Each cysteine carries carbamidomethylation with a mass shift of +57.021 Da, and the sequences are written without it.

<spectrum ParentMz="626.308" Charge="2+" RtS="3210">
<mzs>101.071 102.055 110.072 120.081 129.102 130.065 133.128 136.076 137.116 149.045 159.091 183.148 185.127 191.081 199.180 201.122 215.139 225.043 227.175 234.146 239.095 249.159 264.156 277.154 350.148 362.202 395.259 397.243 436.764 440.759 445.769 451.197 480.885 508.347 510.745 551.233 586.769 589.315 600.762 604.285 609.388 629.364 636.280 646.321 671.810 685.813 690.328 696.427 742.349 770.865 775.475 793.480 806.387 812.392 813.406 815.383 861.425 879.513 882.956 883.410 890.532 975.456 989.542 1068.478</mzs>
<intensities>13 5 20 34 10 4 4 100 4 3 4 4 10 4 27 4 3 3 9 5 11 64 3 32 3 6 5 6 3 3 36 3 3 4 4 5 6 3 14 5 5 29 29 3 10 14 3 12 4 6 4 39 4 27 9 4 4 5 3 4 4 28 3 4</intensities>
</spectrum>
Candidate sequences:
1. YLYWTYQSK: 95%
From protein: 1-phosphatidylinositol 4,5-bisphosphate phosphodiesterase beta-2 (PLCB2, Q00722); Residues: 46-54; Organism: Homo sapiens; Order taken from the database: Y1-L2, W4-Y6, S8-K9
Peaks accounted for: {"immonium Q": 101.071, "y1-H2O": 129.102, "immonium Y": 136.076, "immonium W": 159.091, "y2": 234.146, "a2": 249.159, "b2": 277.154, "y3": 362.202, "internal YWT": 451.197, "y6": 812.392, "y7": 975.456}

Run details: Taxon: Homo sapiens. Fragmentation | HCD.